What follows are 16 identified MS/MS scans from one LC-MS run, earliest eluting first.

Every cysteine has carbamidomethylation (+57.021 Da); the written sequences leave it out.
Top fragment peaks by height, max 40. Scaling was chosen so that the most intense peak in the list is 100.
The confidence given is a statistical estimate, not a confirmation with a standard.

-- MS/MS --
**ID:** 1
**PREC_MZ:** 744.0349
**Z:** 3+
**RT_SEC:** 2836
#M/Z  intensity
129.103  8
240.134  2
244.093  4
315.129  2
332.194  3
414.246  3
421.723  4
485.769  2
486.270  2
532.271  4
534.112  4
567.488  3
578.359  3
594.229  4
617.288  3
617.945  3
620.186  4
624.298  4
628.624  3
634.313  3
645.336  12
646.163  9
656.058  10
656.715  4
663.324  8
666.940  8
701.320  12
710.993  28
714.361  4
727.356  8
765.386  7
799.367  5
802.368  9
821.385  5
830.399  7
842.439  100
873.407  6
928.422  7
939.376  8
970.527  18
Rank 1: NEAEKETEETVKPGGVAEGAGK [90%]
Elemental formula: C92H152N26O38
Monoisotopic mass: 2229.0761 Da
Precursor error: +3.0 ppm
Protein match: Uncharacterized protein (BN1205_087025, V4Z399)
Observed mass: 2229.083 Da
Fragment annotation: 332.194 (y4); 532.271 (y6); 842.439 (y10); 421.723 (y10(2+)); 970.527 (y11); 485.769 (y11(2+)); 765.386 (y16(2+)); 244.093 (b2); 315.129 (b3); 701.320 (b6); 802.368 (b7); 129.103 (y1-H2O); 486.270 (y11(2+) iso1)

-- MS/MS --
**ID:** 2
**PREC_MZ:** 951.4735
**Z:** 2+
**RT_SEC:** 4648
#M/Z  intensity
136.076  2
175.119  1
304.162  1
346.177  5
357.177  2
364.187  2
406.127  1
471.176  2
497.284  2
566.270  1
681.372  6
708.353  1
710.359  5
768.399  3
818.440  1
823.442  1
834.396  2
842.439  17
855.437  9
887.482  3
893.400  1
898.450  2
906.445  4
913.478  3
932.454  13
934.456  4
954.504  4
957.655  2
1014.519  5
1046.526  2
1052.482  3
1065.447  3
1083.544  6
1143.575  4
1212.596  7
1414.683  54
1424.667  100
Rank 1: LSSSLPSSETAPGLGVDER [90%]
Elemental formula: C79H132N22O32
Monoisotopic mass: 1900.9378 Da
Precursor error: -2.8 ppm
Protein match: non-specific serine/threonine protein kinase (BN1205_085080, V4ZFJ0)
Observed mass: 1900.932 Da
Fragment annotation: 175.119 (y1); 304.162 (y2); 842.439 (y8); 913.478 (y9); 1014.519 (y10); 1143.575 (y11); 1414.683 (y14); 1212.596 (y12-H2O); 357.177 (b4-H2O)
Another precursor seems to contribute: ISYIPDEEVSSPSPPQR [z=2] - 364.187 (b3); 497.284 (y4); 681.372 (y6); 768.399 (y7); 855.437 (y8); 954.504 (y9); 1083.544 (y10); 1424.667 (y13)

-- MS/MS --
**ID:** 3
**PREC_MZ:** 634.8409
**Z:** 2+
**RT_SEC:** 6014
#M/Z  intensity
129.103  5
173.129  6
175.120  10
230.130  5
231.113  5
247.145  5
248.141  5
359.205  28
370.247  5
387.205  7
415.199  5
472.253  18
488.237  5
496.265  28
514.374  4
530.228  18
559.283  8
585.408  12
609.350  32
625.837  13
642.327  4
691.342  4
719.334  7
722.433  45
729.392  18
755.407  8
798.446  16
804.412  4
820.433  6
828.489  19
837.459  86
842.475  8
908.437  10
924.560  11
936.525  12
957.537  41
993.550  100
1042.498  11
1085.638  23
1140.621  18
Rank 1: QFGVDILHPSR [99%]
Elemental formula: C57H89N17O16
Monoisotopic mass: 1267.6673 Da
Precursor error: -0.1 ppm
Observed mass: 1267.667 Da
Fragment annotation: 175.120 (y1); 359.205 (y3); 496.265 (y4); 609.350 (y5); 722.433 (y6); 837.459 (y7); 936.525 (y8); 993.550 (y9); 1140.621 (y10); 820.433 (y7-NH3); 415.199 (b4-NH3); 530.228 (b5-NH3); 642.327 (b6-H2O); 755.407 (b7-H2O); 248.141 (a2); 625.837 (p-H2O(2+))

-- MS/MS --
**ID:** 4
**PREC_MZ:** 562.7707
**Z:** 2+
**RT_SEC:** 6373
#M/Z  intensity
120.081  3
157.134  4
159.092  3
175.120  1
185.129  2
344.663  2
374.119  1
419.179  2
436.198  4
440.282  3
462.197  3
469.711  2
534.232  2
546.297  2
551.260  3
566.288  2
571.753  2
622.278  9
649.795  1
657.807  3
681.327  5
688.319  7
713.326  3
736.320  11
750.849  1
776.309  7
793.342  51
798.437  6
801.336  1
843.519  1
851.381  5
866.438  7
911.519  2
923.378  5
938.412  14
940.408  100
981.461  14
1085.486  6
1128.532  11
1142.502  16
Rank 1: AIFGNWCTR [99%]
Elemental formula: C50H73N15O13S
Monoisotopic mass: 1123.5233 Da
Precursor error: +3.2 ppm
Observed mass: 1123.527 Da
Fragment annotation: 175.120 (y1); 436.198 (y3); 622.278 (y4); 736.320 (y5); 793.342 (y6); 940.408 (y7); 185.129 (b2); 776.309 (y6-NH3); 923.378 (y7-NH3); 462.197 (y7-NH3(2+)); 157.134 (a2); 120.081 (Imm-F); 159.092 (Imm-W)

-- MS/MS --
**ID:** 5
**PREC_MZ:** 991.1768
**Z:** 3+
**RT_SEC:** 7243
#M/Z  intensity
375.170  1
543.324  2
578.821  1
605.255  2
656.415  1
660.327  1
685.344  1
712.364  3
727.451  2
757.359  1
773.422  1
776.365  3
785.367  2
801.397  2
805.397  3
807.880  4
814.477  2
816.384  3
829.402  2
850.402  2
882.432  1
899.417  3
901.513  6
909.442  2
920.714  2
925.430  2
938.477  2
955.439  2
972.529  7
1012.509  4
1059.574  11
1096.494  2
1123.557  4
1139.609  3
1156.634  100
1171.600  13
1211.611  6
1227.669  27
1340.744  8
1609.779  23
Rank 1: DVFNEKPSKEEQEALAPSASSAIAPSLR [90%]
Elemental formula: C128H207N35O46
Monoisotopic mass: 2970.4934 Da
Precursor error: +5.1 ppm
Protein match: peptidylprolyl isomerase (BN1205_011690, B9QIG7)
Observed mass: 2970.509 Da
Fragment annotation: 543.324 (y5); 656.415 (y6); 727.451 (y7); 814.477 (y8); 901.513 (y9); 972.529 (y10); 1059.574 (y11); 1156.634 (y12); 578.821 (y12(2+)); 1227.669 (y13); 1340.744 (y14); 605.255 (b5); 816.384 (b14(2+)); 1139.609 (y12-NH3); 899.417 (b8-H2O); 807.880 (b14-NH3(2+))

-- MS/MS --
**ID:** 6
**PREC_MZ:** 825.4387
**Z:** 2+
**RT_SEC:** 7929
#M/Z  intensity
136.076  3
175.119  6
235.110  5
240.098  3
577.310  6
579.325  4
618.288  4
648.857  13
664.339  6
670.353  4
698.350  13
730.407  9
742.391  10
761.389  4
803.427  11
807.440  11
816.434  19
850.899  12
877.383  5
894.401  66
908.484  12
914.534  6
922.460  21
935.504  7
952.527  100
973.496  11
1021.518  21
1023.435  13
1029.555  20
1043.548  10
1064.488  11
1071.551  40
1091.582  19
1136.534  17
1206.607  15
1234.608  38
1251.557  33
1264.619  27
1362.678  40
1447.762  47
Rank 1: (-17.03)-QLESTRPLYYQLR [99%]
Elemental formula: C75H116N20O22
Monoisotopic mass: 1648.8573 Da
Precursor error: +3.4 ppm
Protein match: glycine--tRNA ligase (BN1205_077460, B9QBW5)
Observed mass: 1648.863 Da
Fragment annotation: 175.119 (y1); 579.325 (y4); 742.391 (y5); 952.527 (y7); 648.857 (y10(2+)); 698.350 (b6); 908.484 (b8); 1071.551 (b9); 1234.608 (b10); 1362.678 (b11); 935.504 (y7-NH3); 670.353 (a6); 1043.548 (a9); 816.434 (p-H2O(2+)); 136.076 (Imm-Y)

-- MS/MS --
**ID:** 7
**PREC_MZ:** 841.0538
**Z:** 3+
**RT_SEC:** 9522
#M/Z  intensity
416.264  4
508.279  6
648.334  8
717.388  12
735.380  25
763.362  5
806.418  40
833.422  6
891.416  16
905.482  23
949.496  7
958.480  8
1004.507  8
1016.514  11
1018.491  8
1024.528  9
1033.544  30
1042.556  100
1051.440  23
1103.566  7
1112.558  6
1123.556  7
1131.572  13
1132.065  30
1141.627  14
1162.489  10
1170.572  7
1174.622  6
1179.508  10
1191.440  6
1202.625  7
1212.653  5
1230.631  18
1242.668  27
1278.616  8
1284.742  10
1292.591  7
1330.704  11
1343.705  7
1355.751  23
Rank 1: GNAPSSMGAEECPSIQVAGFDLQR [90%]
Elemental formula: C104H165N31O38S2
Monoisotopic mass: 2520.1373 Da
Precursor error: +0.9 ppm
Protein match: TB2/DP1, HVA22 family protein (BN1205_077410, B9PLF1)
Observed mass: 2520.140 Da
Fragment annotation: 416.264 (y3); 735.380 (y6); 806.418 (y7); 905.482 (y8); 1033.544 (y9); 1330.704 (y12); 1191.440 (b12); 1016.514 (y9-NH3)

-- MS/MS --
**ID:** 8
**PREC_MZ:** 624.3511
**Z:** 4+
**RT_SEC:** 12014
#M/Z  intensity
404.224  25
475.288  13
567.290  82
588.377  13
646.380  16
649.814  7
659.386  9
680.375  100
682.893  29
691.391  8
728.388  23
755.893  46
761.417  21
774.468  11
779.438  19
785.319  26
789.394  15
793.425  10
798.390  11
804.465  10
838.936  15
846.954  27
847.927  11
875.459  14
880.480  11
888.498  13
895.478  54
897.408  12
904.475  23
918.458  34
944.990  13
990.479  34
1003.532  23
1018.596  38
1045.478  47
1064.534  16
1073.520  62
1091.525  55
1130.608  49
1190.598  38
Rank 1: IVALNPNRDHPPEGPLSVLAASVK [90%]
Elemental formula: C111H184N32O33
Monoisotopic mass: 2493.3704 Da
Precursor error: +2.0 ppm
Observed mass: 2493.375 Da
Fragment annotation: 475.288 (y5); 588.377 (y6); 774.468 (y8); 682.893 (y14(2+)); 761.417 (y22(3+)); 1130.608 (b10); 755.893 (b14(2+)); 904.475 (b17(2+)); 895.478 (b17-H2O(2+))
Another precursor seems to contribute: KELVEEFDTVLYATGR [z=3] - 404.224 (y4); 567.290 (y5); 680.375 (y6); 728.388 (b6); 779.438 (y7); 990.479 (b8); 1091.525 (b9); 1190.598 (b10)

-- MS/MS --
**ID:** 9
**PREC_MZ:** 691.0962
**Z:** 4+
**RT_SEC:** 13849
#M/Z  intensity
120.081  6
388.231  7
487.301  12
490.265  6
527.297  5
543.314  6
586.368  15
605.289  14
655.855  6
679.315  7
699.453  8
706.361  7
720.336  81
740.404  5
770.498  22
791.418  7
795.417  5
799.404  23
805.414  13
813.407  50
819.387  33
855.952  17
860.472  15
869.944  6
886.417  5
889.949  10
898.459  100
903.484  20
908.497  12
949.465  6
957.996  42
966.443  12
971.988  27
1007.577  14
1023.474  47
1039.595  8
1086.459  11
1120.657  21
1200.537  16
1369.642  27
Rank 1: RGEAIVNLADRDEWLGFVDDDVTR [90%]
Elemental formula: C119H185N35O41
Monoisotopic mass: 2760.3467 Da
Precursor error: +3.2 ppm
Protein match: AMP-binding enzyme (BN1205_065730, V4ZEZ5)
Observed mass: 2760.356 Da
Fragment annotation: 490.265 (y4); 605.289 (y5); 819.387 (y7); 966.443 (y8); 1023.474 (y9); 527.297 (b5); 740.404 (b7); 655.855 (b12(2+)); 813.407 (b14(2+)); 869.944 (b15(2+)); 898.459 (b16(2+)); 971.988 (b17(2+)); 889.949 (b16-NH3(2+)); 120.081 (Imm-F)

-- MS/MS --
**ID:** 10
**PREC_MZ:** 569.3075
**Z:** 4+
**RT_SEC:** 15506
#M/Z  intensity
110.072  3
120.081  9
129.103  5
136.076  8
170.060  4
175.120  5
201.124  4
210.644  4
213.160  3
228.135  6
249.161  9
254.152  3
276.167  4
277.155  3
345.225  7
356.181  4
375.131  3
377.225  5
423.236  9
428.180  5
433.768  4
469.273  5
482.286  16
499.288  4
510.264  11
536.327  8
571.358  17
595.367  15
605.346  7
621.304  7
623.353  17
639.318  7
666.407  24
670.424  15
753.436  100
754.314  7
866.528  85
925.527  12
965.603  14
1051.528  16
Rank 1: VSVHLSPTNDMGAVLSALHGLR [99%]
Elemental formula: C98H164N30O30S
Monoisotopic mass: 2273.1950 Da
Precursor error: +2.6 ppm
Protein match: 26S proteasome non-ATPase regulatory subunit 4,putative (BN1205_064440, B9PM09)
Observed mass: 2273.201 Da
Fragment annotation: 175.120 (y1); 345.225 (y3); 482.286 (y4); 595.367 (y5); 666.407 (y6); 753.436 (y7); 377.225 (y7(2+)); 866.528 (y8); 433.768 (y8(2+)); 965.603 (y9); 423.236 (b4); 536.327 (b5); 623.353 (b6); 605.346 (b6-H2O); 201.124 (LS internal); 213.160 (VL internal); 228.135 (GAV internal); 428.180 (PTND internal); 110.072 (Imm-H)

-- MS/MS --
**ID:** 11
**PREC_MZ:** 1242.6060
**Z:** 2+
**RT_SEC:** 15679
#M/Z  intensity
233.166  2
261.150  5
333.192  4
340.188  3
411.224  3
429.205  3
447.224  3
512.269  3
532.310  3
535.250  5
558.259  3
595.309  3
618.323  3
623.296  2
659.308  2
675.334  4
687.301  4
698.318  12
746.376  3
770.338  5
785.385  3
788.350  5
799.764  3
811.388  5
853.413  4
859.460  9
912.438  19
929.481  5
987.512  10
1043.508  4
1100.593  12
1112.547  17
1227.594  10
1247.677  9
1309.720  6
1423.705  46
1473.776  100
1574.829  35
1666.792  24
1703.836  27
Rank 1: FLEGLEEGDAPVDSLTLYSDWK [90%]
Elemental formula: C113H166N24O39
Monoisotopic mass: 2483.1744 Da
Precursor error: +9.3 ppm
Protein match: Ubiquitin carboxyl-terminal hydrolase family 2 protein (BN1205_083190, V4ZIR0)
Observed mass: 2483.197 Da
Fragment annotation: 333.192 (y2); 535.250 (y4); 698.318 (y5); 811.388 (y6); 912.438 (y7); 1112.547 (y9); 1227.594 (y10); 1423.705 (y12); 1666.792 (y15); 447.224 (b4); 233.166 (a2); 512.269 (PVDSL internal)

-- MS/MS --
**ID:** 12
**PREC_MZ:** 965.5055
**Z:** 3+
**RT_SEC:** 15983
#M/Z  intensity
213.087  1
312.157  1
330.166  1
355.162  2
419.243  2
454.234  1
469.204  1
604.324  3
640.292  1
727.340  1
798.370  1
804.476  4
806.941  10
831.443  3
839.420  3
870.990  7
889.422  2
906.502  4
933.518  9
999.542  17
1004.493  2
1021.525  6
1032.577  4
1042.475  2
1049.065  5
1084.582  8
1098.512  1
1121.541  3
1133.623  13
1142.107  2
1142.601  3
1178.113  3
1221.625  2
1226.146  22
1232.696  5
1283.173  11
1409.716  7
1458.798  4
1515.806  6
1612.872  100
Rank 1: (+42.01)-STVNPADAVGEAKPGPEVTVEFVQAIAR [99%]
Elemental formula: C127H204N34O43
Monoisotopic mass: 2893.4822 Da
Precursor error: +4.3 ppm
Protein match: Inositol-1-monophosphatase (BN1205_053490, B9QHI0)
Observed mass: 2893.495 Da
Fragment annotation: 804.476 (y7); 933.518 (y8); 1032.577 (y9); 1133.623 (y10); 1232.696 (y11); 1458.798 (y13); 1515.806 (y14); 1612.872 (y15); 806.941 (y15(2+)); 870.990 (y16(2+)); 906.502 (y17(2+)); 999.542 (y19(2+)); 1049.065 (y20(2+)); 1084.582 (y21(2+)); 1142.107 (y22(2+)); 1226.146 (y24(2+)); 1283.173 (y25(2+)); 330.166 (b3); 798.370 (b8); 213.087 (b2-H2O); 312.157 (b3-H2O); 355.162 (PADA internal); 454.234 (PADAV internal); 1142.601 (y22(2+) iso1)

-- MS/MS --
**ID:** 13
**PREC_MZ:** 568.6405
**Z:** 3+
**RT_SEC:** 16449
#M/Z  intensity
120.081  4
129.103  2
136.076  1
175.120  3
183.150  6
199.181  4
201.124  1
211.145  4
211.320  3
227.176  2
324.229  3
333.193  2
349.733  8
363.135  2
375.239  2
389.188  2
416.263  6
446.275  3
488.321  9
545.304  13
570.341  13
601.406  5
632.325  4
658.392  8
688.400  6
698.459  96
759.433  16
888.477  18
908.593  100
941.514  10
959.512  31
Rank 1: GVISAGM(+15.99)IAETLEAVAR [90%]
Elemental formula: C72H126N20O25S
Monoisotopic mass: 1702.8924 Da
Precursor error: +4.3 ppm
Observed mass: 1702.900 Da
Fragment annotation: 175.120 (y1); 416.263 (y4); 545.304 (y5); 658.392 (y6); 759.433 (y7); 888.477 (y8); 959.512 (y9); 941.514 (y9-H2O); 129.103 (a2); 363.135 (SAGM(+15.99) internal); 389.188 (AGM(+15.99)I internal)

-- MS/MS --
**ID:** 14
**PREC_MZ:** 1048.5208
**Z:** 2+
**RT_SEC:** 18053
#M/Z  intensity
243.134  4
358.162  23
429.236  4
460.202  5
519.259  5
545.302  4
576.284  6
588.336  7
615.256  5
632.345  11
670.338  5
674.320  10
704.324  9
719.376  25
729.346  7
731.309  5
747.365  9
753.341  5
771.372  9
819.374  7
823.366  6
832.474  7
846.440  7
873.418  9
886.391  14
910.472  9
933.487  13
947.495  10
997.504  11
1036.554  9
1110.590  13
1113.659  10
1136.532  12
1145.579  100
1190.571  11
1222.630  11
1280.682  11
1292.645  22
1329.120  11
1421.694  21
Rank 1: LEDVFAEFPDTIMNVDIK [90%]
Elemental formula: C95H146N20O31S
Monoisotopic mass: 2095.0184 Da
Precursor error: +4.1 ppm
Protein match: Glycerophosphodiester phosphodiesterase family protein (BN1205_078070, B9PLI7)
Observed mass: 2095.027 Da
Fragment annotation: 588.336 (y5); 719.376 (y6); 832.474 (y7); 1145.579 (y10); 1292.645 (y11); 1421.694 (y12); 243.134 (b2); 358.162 (b3)

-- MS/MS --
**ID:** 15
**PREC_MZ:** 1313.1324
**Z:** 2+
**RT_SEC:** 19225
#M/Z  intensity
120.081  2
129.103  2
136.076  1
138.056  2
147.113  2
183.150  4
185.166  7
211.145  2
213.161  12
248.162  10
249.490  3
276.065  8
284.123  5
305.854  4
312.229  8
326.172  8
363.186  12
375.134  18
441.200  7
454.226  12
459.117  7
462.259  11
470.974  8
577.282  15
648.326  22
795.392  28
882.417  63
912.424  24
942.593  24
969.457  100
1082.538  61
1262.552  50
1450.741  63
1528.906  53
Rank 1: VLVCDPIDQAGM(+15.99)DILSSFADVDTK [99%]
Elemental formula: C112H181N27O41S2
Monoisotopic mass: 2624.2350 Da
Precursor error: +5.8 ppm
Protein match: D-3-phosphoglycerate dehydrogenase (BN1205_091750, B9PNE7)
Observed mass: 2624.250 Da
Fragment annotation: 147.113 (y1); 248.162 (y2); 363.186 (y3); 462.259 (y4); 577.282 (y5); 648.326 (y6); 795.392 (y7); 882.417 (y8); 969.457 (y9); 1082.538 (y10); 213.161 (b2); 312.229 (b3); 129.103 (y1-H2O); 185.166 (a2); 183.150 (PI-CO internal); 211.145 (PI internal); 276.065 (CD internal); 326.172 (DPI internal); 375.134 (VCD internal); 441.200 (DPID internal); 120.081 (Imm-F)

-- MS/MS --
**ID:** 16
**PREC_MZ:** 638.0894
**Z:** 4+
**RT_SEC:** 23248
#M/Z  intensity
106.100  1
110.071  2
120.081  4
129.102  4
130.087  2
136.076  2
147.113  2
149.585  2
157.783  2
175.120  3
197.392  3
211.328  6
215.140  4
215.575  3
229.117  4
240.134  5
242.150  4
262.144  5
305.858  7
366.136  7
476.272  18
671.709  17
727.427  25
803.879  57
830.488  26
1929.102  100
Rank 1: (-17.03)-QKVEEELNKICHDILQLLTDK [90%]
Elemental formula: C111H185N29O37S
Monoisotopic mass: 2548.3207 Da
Precursor error: +3.1 ppm
Protein match: 14-3-3 protein (BN1205_049880, B9Q0N7)
Observed mass: 2548.328 Da
Fragment annotation: 147.113 (y1); 262.144 (y2); 476.272 (y4); 830.488 (y7); 240.134 (b2); 803.879 (b13(2+)); 129.102 (y1-H2O); 130.087 (y1-NH3); 110.071 (Imm-H)

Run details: Organisms in this study: Homo sapiens and Toxoplasma gondii RH. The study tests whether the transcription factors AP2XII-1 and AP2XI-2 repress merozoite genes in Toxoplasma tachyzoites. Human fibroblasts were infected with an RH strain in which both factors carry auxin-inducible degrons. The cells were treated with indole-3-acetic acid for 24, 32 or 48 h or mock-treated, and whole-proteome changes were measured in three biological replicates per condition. Proteins were digested with trypsin. The spectra were recorded on Q Exactive HF.